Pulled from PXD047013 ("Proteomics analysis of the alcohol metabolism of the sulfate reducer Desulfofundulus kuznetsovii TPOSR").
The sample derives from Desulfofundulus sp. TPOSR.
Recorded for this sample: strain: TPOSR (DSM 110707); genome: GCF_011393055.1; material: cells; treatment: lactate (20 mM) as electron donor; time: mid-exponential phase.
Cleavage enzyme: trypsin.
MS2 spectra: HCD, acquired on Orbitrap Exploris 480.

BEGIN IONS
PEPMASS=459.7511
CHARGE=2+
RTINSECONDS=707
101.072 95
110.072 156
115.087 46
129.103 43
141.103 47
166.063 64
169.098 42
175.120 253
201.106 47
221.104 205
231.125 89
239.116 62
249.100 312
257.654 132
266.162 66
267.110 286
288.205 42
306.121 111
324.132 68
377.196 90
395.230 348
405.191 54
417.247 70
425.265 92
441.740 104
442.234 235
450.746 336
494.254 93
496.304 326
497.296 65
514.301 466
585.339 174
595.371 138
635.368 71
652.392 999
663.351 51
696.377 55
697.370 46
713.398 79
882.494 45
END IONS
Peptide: EHGVAHIR [near certain, 99%]
PTMs: none
Theoretical neutral mass: 917.4831 Da
Termini: one end was not made by the enzyme
Order not fixed by the main ion series: none
Fragment assignments: [(175.120, "y1"), (288.205, "y2"), (425.265, "y3"), (496.304, "y4"), (595.371, "y5"), (652.392, "y6"), (395.230, "y7 2+"), (267.110, "b2"), (324.132, "b3"), (635.368, "y6-NH3"), (249.100, "b2-H2O"), (306.121, "b3-H2O"), (405.191, "b4-H2O"), (239.116, "a2"), (450.746, "p-H2O 2+"), (110.072, "H immonium")]